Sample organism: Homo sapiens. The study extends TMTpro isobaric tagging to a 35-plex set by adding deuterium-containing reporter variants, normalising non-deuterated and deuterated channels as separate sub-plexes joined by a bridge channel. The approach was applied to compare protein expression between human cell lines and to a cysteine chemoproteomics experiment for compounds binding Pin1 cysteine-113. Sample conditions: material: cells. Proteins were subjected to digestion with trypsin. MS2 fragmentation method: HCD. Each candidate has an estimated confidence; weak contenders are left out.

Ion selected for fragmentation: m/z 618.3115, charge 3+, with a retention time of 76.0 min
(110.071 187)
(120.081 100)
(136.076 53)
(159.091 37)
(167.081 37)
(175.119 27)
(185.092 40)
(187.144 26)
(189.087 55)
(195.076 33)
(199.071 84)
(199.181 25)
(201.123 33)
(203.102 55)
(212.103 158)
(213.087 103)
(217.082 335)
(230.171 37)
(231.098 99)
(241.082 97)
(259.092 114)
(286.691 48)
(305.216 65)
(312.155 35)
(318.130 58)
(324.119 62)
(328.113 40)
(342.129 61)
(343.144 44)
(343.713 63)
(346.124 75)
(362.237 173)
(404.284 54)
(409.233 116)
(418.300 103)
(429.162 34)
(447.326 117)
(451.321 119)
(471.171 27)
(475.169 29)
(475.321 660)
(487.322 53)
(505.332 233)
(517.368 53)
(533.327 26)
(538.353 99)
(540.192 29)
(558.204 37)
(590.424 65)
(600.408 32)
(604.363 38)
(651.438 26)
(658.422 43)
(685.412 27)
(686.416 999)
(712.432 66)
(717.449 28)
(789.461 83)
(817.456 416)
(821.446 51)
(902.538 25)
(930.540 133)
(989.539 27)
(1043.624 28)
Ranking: {"(+304.21)-GIPNMLLSEEETES": "90%"}
Molecular formula: C72[13C]7H130N16[15N]2O30S
Intensity explained: 62%
Bonds covered: 6 of 13
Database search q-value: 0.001
Organism: Homo sapiens
Precursor neutral mass: 1851.913 Da
Residues whose order the peaks leave open: P3-N4, S8-S14
Annotated peaks: int LS at 201.123, int ET-28 at 203.102, int PN at 212.103, int ET-18 at 213.087, y2-18 at 217.082, int ET at 231.098, int EE-18 at 241.082, int EE at 259.092, cleaved tag at 305.216, y3-18 at 318.130, int SEE-18 at 328.113, int PNM at 343.144, int SEE at 346.124, b1 at 362.237, a2 at 447.326, int SEEE at 475.169, b2 at 475.321, a4 at 658.422, b4 at 686.416, a5 at 789.461, b5 at 817.456, b6 at 930.540, b7 at 1043.624